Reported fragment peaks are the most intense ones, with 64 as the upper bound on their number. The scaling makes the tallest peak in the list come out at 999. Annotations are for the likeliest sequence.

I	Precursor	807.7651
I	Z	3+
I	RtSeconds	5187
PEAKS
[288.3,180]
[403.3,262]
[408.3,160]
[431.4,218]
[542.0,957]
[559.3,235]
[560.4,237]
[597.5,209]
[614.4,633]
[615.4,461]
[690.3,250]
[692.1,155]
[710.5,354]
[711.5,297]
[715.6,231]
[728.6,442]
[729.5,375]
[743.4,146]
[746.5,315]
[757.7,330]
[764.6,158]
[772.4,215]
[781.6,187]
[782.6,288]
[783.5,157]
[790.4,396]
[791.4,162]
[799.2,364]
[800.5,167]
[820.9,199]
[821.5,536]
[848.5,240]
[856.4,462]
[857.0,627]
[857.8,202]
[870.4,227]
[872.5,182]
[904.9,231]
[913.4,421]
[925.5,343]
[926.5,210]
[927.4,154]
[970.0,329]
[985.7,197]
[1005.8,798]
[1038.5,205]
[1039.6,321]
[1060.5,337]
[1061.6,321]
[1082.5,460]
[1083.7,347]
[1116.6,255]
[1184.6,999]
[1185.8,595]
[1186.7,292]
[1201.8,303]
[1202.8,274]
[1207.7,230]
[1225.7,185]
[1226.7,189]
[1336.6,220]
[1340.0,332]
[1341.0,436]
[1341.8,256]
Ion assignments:
288.3 → y2
403.3 → y3
614.4 → y5
728.6 → y6
799.2 → y7
870.4 → y8
985.7 → y9
1082.5 → y10
820.9 → y15^2
856.4 → y16^2
913.4 → y17^2
970.0 → y18^2
710.5 → b7
781.6 → b8
1340.0 → b13
904.9 → b18^2
1083.7 → y10 iso1
Best match: LDAIALLAKPEGFPDAANPNDIR, 0.99
Modifications: none
Monoisotopic mass: 2420.2700 Da
Precursor mass error: +1.4 ppm
Bonds covered: 12 of 22
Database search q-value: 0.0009
Protein: Oligo-1,6-glucosidase (HNR31_001185, A0A7V9Z5H0)
Protein positions: 193-215
Organism: Thermaerobacillus caldiproteolyticus
Precursor neutral mass: 2420.273 Da
Order taken from the database: L1-A5, K9-F13, P19-N20, I22-R23

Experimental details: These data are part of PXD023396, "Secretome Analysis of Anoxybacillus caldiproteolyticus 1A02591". The sample comes from Thermaerobacillus caldiproteolyticus. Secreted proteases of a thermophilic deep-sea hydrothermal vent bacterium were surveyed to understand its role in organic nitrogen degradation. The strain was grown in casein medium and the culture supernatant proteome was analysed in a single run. Sample details: strain: 1A02591; material: culture supernatant (secretome); medium: casein medium (0.3% casein, 0.2% yeast extract, artificial seawater, pH 7.5); time: 12 h growth at 55°C; extract: TCA/acetone precipitated proteins, trypsin digest; genome: JAEILW000000000. Proteins were cut into peptides with trypsin. Spectra were acquired by CID fragmentation; the instrument was LTQ Orbitrap Elite. MS2 resolution: low (0.5 m/z tolerance).